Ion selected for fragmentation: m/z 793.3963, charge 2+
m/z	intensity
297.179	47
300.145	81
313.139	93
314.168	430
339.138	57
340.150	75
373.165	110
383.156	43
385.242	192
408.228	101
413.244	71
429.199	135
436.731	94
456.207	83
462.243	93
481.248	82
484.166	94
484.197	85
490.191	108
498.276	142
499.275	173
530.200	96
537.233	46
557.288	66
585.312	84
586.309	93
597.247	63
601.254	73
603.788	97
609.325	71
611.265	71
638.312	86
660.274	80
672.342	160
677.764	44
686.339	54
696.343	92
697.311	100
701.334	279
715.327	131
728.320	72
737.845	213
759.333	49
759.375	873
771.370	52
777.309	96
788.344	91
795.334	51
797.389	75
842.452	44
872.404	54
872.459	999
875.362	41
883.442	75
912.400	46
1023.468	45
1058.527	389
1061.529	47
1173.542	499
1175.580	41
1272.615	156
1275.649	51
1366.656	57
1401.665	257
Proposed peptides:
* IAEVDGEISSSHVSR (99%)
PTMs: none
Molecular formula: C65H108N20O26
Monoisotopic mass: 1584.7744 Da
Precursor mass error: +2.3 ppm
Bond coverage: 9 of 14
From protein: Ropporin-1 (Ropn1, Q9ESG2)
Protein positions: 168-182
Specificity: one end was not made by the enzyme
Identified fragments: y4 at 498.276, y5 at 585.312, y6 at 672.342, y7 at 759.375, y8 at 872.459, y8++ at 436.731, y10 at 1058.527, y11 at 1173.542, y12 at 1272.615, y13 at 1401.665, y13++ at 701.334, b3 at 314.168, b4 at 413.244, y4-NH3 at 481.248, a4 at 385.242

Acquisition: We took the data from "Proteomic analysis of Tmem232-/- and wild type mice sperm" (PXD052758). The origin of the sample is Mus musculus. Sample conditions: material: sperm from caudal epididymis; time: 8 weeks old; multiplexed genotypes: Tmem232 knockout and wild type. Proteins were cut into peptides with trypsin. The mass spectrometer used for acquisition was timsTOF Pro. Fragment peaks have been charge-reduced to 1+ wherever their charge could be determined.